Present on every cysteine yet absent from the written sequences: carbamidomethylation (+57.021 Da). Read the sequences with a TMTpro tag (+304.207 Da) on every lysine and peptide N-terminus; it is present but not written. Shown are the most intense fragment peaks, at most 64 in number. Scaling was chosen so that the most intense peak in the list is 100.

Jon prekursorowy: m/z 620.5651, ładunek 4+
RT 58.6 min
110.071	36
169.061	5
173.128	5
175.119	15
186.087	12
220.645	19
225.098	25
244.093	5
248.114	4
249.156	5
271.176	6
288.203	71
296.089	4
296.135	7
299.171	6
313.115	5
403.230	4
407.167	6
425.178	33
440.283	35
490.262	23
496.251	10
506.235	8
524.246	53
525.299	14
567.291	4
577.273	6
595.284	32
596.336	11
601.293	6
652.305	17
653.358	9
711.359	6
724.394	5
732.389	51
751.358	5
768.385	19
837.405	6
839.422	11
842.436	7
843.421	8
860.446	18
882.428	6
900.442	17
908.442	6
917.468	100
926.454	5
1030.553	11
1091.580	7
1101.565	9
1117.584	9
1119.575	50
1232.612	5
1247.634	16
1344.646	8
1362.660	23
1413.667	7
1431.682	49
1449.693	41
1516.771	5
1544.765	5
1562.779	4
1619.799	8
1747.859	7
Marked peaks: 175.119 = y1, 288.203 = y2, 403.230 = y3, 490.262 = y4, 732.389 = y6, 860.446 = y7, 917.468 = y8, 1030.553 = y9, 1117.584 = y10, 1232.612 = y11, 1119.575 = b8, 1247.634 = b9, 1362.660 = b10, 1449.693 = b11, 1562.779 = b12, 1619.799 = b13, 1747.859 = b14, 271.176 = y2-NH3, 601.293 = y5-H2O, 842.436 = y7-H2O, 843.421 = y7-NH3, 900.442 = y8-NH3, 1101.565 = b8-H2O, 1344.646 = b10-H2O, 1431.682 = b11-H2O, 1544.765 = b12-H2O, 1091.580 = a8, 186.087 = internal GQ, 244.093 = internal QD, 299.171 = internal IGQ, 110.071 = imm H
Interpretation: HSAEVAGYQDSIGQLESDLR
Certainty: confident, 99%
Molecular formula: C99[13C]7H168N28[15N]2O38
Calculated mass: 2478.2311 Da
Precursor mass error: +0.1 ppm
Intensity explained: 62%
Bonds covered: 11 of 19
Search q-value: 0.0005
Source protein: Alpha-internexin (Ina, P23565)
Protein positions: 347-366
Neutral mass: 2478.231 Da
Residues the ladder does not order: H1-Y8, L15-E16

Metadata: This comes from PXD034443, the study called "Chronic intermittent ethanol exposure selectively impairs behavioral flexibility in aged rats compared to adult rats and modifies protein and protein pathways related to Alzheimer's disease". Taxonomy: Rattus norvegicus. enzyme=trypsin. The instrument in this experiment was Q Exactive HF.